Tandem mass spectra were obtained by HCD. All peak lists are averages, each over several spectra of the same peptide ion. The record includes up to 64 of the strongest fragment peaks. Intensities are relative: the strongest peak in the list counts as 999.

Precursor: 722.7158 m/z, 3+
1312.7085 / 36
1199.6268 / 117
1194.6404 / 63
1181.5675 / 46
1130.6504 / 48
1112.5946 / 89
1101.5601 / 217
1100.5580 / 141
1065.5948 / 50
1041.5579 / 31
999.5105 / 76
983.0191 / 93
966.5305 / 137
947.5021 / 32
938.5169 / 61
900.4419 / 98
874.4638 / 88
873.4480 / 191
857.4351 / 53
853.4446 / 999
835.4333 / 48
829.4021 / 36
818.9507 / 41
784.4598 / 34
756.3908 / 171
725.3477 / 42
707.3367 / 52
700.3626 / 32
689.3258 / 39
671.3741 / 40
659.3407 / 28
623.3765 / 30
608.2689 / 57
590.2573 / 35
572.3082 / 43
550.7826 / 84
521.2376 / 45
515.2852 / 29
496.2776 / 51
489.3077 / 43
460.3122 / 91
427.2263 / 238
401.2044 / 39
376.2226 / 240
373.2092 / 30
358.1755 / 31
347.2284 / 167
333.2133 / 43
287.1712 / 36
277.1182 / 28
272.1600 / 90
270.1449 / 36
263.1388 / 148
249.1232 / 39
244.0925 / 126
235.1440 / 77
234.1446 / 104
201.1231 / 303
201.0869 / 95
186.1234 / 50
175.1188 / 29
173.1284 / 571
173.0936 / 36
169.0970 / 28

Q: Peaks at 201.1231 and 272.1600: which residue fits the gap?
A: Spacing 71.0369 -> alanine (A), residue mass 71.0371.

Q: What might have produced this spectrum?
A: SLAEQGVTK[Carboxymethyl]EVIPPYYSVK
Probability: 0.99
Competing matches: nothing close

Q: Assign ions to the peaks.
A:
m/z 173.0936: AE-CO internal
m/z 173.1284: a2
m/z 201.0869: AE internal
m/z 201.1231: b2
m/z 272.1600: b3
m/z 333.2133: y3
m/z 358.1755: PPY internal
m/z 373.2092: a4
m/z 401.2044: b4
m/z 427.2263: y7²⁺
m/z 496.2776: y4
m/z 521.2376: PPYY internal
m/z 608.2689: PPYYS internal
m/z 659.3407: y5
m/z 707.3367: PPYYSV internal
m/z 756.3908: y6
m/z 835.4333: y7-H2O
m/z 853.4446: y7
m/z 874.4638: y15-H2O²⁺
m/z 966.5305: y8
m/z 1065.5948: y9
m/z 1194.6404: y10

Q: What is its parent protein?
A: Carbamoyl phosphate synthase large chain (carB, P00968), residues 873 to 891.

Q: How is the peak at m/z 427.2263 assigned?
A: m/z 427.2263: y7²⁺, the last 7 residues (PPYYSVK), charge 2+.